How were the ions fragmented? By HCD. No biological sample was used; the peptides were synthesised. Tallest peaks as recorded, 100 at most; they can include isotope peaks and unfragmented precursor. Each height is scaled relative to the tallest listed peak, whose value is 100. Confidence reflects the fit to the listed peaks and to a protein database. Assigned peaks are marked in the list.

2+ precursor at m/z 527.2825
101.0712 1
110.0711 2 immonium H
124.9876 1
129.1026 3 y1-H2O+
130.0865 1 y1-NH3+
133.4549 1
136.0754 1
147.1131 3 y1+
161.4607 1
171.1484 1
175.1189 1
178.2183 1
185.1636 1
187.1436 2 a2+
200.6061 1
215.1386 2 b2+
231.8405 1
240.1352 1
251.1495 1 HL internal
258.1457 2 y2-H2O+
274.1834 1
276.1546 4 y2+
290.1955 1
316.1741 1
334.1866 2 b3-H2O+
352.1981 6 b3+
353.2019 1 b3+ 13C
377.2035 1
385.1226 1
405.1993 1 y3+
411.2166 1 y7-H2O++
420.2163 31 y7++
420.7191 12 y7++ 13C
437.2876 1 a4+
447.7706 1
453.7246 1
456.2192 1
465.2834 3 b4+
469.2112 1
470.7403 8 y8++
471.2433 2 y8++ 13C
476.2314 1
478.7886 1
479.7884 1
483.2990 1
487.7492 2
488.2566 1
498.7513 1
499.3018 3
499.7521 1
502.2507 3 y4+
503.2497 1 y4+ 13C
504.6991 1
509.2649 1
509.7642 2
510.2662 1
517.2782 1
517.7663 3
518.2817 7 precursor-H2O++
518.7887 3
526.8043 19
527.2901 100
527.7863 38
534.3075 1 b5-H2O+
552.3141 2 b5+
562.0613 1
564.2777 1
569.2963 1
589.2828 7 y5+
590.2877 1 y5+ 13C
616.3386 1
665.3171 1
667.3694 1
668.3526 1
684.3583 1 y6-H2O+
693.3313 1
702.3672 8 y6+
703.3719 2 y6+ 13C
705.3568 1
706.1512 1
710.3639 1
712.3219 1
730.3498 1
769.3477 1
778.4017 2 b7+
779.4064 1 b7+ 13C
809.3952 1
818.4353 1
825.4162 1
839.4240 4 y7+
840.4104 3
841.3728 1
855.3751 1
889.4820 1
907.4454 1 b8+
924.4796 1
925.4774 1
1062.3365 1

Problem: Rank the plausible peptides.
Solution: LTHLSPEEK (99%)

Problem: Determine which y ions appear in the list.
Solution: y1, y2, y3, y4, y5, y6, y7 and y8.